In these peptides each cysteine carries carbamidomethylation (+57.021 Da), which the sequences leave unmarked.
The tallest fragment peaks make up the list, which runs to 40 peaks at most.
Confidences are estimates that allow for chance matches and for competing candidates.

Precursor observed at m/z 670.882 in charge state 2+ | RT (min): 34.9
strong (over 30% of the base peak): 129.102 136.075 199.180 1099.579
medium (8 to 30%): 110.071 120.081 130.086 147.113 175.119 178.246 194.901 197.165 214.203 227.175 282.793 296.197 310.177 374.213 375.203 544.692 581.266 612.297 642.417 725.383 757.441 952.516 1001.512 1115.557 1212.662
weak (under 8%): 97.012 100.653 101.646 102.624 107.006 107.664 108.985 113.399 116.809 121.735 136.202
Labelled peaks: 120.081 is Imm-F | 129.102 is y_1-H2O | 130.086 is y_1-NH3 | 136.075 is Imm-Y | 147.113 is y_1 | 310.177 is y_2 | 375.203 is int. IFN | 612.297 is y_5 | 725.383 is y_6 | 952.516 is y_8 | 1099.579 is y_9 | 1212.662 is y_10
Leading candidate: KIFNLINSTYK
Match probability: 0.99
Modified residues: none
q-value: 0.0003
Observed mass: 1339.749 Da

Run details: Organism: Prevotella intermedia ATCC 25611 = DSM 20706. Experimental condition: strain: ATCC 25611; medium: brain-heart infusion and tryptic soy broth with hemin, vitamin K and cysteine; time: 24 h growth. Proteolysis was carried out with trypsin. Instrument used: Orbitrap Fusion Lumos.